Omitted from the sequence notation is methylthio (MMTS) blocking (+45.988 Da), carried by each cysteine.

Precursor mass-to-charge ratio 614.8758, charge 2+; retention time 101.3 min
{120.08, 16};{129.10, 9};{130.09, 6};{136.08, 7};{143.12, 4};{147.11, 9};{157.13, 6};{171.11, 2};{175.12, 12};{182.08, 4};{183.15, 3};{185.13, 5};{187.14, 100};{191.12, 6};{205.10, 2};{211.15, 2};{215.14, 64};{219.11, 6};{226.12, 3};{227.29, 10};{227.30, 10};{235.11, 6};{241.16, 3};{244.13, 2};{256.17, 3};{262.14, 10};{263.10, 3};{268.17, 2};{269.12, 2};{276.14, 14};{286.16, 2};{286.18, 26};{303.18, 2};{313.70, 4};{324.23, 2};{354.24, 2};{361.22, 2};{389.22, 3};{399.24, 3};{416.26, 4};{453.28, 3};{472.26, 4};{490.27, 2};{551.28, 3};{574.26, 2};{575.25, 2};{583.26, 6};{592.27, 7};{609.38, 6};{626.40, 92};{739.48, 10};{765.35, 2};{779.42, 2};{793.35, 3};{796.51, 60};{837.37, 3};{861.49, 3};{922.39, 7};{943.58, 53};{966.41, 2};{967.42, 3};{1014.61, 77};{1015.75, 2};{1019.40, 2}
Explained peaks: y1 (175.12), y2 (303.18), y3 (416.26), y5 (626.40), y5++ (313.70), y6 (739.48), y7 (796.51), y8 (943.58), y9 (1014.61), b2 (215.14), b3 (286.18), b5 (490.27), y2-NH3 (286.16), y3-NH3 (399.24), y5-NH3 (609.38), b3-H2O (268.17), b5-H2O (472.26), a2 (187.14), int GL-CO (143.12), int LA-CO (157.13), int GL (171.11), int LP-CO (183.15), int LA (185.13), int AF-CO (191.12), int FG (205.10), int LP (211.15), int AF (219.11), int AFG (276.14), int LPI (324.23), int LAFG (389.22), imm(F) (120.08)
Proposed peptide: TLAFGLPILQR - 0.99
Precursor mass error: +2.5 ppm | Bonds covered: 8 of 10 | Order not shown by the fragments: T1-L2, P7-I8

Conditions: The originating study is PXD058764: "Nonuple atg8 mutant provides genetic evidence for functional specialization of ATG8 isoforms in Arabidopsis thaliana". This one is from Arabidopsis thaliana. Sample details: strain: Col-0; material: seedlings, 7-day-old; extract: streptavidin pull-down of biotinylated proteins, on-bead trypsin digest. The proteins had been digested by trypsin. Fragmentation was carried out by HCD, with Orbitrap Exploris 480 as the instrument.